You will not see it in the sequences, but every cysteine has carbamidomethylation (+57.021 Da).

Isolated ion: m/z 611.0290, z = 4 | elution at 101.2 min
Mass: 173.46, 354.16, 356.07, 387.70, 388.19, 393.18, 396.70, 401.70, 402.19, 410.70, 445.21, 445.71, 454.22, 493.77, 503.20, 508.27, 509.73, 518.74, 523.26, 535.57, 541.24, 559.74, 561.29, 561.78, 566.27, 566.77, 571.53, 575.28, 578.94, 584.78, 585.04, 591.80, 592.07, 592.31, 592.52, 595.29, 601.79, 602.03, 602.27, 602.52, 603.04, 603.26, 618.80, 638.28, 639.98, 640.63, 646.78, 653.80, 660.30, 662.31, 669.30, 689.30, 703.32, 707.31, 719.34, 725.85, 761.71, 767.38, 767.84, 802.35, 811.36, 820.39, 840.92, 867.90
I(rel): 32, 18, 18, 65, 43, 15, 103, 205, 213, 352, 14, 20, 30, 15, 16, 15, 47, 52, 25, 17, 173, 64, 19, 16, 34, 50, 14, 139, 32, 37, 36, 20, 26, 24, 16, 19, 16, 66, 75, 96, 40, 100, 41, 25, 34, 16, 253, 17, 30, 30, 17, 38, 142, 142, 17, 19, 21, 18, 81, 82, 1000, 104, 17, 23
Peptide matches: {"GRYN(deam)NTISELSSLHDDDSNFR": "weak", "GRYNN(deam)TISELSSLHDDDSNFR": "weak"}
These differ only in where the modification sits.
Source protein: Immunoglobulin-like domain-containing receptor 2 (Ildr2, B5TVM2)
Measured neutral mass: 2440.087 Da
Explained peaks (best match): y14++ = 811.36, b7++ = 410.70, y11++ = 646.78, b7-NH3++ = 402.19, b7-H2O++ = 401.70, y14+++ = 541.24, y12++ = 703.32, b6 = 707.31, b10++ = 575.28, b7 = 820.39, y10++ = 603.26, y14-H2O++ = 802.35, y13++ = 767.84, y9++ = 559.74, b9++ = 518.74, b10-NH3++ = 566.77, b9-H2O++ = 509.73, b11++ = 618.80, b6-H2O = 689.30, y15+++ = 578.94, b12++ = 662.31, b8++ = 454.22, y4 = 523.26, y15++ = 867.90, b8-NH3++ = 445.71, b6++ = 354.16, b12-NH3++ = 653.80, b18+++ = 669.30, b8-H2O++ = 445.21

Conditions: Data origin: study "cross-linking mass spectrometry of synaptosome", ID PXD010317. Taxonomy: Mus musculus. Conditions of this sample: run type: fraction series; strain: C57BL/6; material: hippocampus; extract: synaptosome fraction; treatment: DSSO cross-linking; fraction: SCX fraction 19. The digest was prepared with trypsin. The measurements used LTQ Orbitrap Elite as the mass spectrometer and CID for fragmentation.